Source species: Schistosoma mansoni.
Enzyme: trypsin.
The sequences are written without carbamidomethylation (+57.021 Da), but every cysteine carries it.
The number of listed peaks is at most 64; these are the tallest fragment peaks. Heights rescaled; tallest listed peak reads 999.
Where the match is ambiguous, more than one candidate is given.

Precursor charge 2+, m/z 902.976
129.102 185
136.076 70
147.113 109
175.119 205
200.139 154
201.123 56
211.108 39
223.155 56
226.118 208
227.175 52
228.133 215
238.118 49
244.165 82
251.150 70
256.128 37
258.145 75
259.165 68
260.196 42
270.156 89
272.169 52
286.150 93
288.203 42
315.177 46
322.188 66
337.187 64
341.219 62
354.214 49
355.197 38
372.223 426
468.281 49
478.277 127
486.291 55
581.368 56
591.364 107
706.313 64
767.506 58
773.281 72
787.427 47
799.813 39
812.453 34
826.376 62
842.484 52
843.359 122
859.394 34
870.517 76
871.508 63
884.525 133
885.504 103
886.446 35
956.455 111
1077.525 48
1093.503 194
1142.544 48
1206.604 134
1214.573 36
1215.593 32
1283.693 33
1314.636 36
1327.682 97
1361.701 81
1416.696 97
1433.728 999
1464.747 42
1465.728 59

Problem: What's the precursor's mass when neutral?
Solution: 1803.937 Da, i.e. (m/z − 1.00728) × 2.

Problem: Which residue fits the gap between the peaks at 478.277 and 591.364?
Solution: Measured gap 113.087 versus residue mass 113.084: a match to leucine or isoleucine (L/I).

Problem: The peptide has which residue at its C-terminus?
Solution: That is lysine (K).

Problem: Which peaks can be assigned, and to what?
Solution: y1-H2O+ 129.102, Y immonium 136.076, y1+ 147.113, a2+ 200.139, b2-NH3+ 211.108, int. LH-CO 223.155, int. PQ 226.118, int. LL 227.175, b2+ 228.133, int. LH 251.150, y2-NH3+ 258.145, b3+ 341.219, y3-H2O+ 354.214, y3-NH3+ 355.197, y3+ 372.223, b4+ 478.277, b5+ 591.364, b7+ 884.525, y9+ 1077.525, y10+ 1214.573, y11+ 1327.682, b12-NH3+ 1416.696, b12+ 1433.728, y12+ 1464.747

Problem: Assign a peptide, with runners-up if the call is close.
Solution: NLLHLHRPSYSDPQK [very high, 99%]

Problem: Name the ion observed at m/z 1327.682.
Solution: That peak, m/z 1327.682, is y11+: the last 11 residues (LHRPSYSDPQK), charge 1+.

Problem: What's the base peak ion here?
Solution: At m/z 1433.728 the ion is b12+, which denotes the first 12 residues (NLLHLHRPSYSD), charge 1+.